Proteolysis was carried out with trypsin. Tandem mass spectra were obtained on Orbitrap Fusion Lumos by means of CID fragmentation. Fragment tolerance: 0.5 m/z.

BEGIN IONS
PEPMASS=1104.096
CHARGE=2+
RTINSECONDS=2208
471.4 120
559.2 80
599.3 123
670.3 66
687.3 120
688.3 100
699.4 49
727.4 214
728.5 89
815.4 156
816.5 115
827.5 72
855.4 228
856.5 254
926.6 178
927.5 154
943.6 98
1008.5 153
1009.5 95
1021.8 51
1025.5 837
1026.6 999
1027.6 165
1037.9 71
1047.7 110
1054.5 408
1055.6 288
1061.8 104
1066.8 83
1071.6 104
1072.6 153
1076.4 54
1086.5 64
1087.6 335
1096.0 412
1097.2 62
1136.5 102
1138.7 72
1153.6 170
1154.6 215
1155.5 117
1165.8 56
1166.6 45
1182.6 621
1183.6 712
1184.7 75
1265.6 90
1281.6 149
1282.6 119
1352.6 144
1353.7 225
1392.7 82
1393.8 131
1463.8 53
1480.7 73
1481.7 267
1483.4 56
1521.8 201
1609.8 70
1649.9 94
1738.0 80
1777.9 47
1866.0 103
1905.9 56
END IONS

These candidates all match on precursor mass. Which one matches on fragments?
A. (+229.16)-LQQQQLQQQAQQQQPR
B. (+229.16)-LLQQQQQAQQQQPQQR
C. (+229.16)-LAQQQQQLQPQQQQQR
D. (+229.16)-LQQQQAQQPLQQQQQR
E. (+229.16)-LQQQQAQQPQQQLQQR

Answer: D, (+229.16)-LQQQQAQQPLQQQQQR.

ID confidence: high
Explained peaks: 471.4 b2, 559.2 y4, 599.3 b3, 670.3 y5-NH3, 687.3 y5, 699.4 a4, 727.4 b4, 728.5 b4 isotope, 815.4 y6, 827.5 a5, 855.4 b5, 926.6 b6, 1008.5 y8-NH3, 1009.5 y8-NH3 isotope, 1025.5 y8, 1026.6 a7, 1054.5 b7, 1055.6 b7 isotope, 1096.0 prec-NH3 2+, 1136.5 y9-NH3, 1153.6 y9, 1154.6 a8, 1165.8 b8-NH3, 1166.6 b8-NH3 isotope, 1182.6 b8, 1281.6 y10, 1282.6 y10 isotope, 1352.6 y11, 1392.7 b10, 1463.8 y12-NH3, 1480.7 y12